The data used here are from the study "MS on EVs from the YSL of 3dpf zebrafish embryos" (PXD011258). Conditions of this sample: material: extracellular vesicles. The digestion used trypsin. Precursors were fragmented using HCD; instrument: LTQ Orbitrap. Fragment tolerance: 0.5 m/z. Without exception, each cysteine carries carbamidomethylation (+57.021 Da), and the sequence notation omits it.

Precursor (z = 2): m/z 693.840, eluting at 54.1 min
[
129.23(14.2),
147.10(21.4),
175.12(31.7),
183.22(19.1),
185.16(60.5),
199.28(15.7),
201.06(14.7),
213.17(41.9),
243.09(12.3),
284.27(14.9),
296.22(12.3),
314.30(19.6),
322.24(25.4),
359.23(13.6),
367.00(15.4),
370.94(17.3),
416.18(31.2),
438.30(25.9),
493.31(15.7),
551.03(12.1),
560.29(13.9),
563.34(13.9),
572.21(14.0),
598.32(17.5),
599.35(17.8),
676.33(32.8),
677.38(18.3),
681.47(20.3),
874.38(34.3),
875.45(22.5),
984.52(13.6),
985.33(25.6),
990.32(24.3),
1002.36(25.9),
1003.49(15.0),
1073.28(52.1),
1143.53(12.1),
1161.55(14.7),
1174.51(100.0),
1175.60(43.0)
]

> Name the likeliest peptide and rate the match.
1. IVTAQFECYQK (confidence 99%)

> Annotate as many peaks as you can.
y1 +K	147.10
y3 +YQ	438.30
y4 +C	598.32
y6 +FE	874.38
y7 +Q	1002.36
y9 +TA	1174.51
b2 +IV	213.17
b3 +T	314.30
y7-H2O	984.52
y7-NH3	985.33
b3-H2O	296.22
a2	185.16
y6 iso1	875.45
y7 iso1	1003.49
y9 iso1	1175.60

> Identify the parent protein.
Calcitonin gene-related peptide type 1 receptor (calcrla, Q68EK2), residues 49 to 59.

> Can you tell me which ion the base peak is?
You are looking at y9 at m/z 1174.51, which corresponds to the last 9 residues (TAQFECYQK), charge 1+.

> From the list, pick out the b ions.
b2 and b3.

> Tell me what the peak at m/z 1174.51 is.
Identity of m/z 1174.51: y9 - the last 9 residues (TAQFECYQK), charge 1+.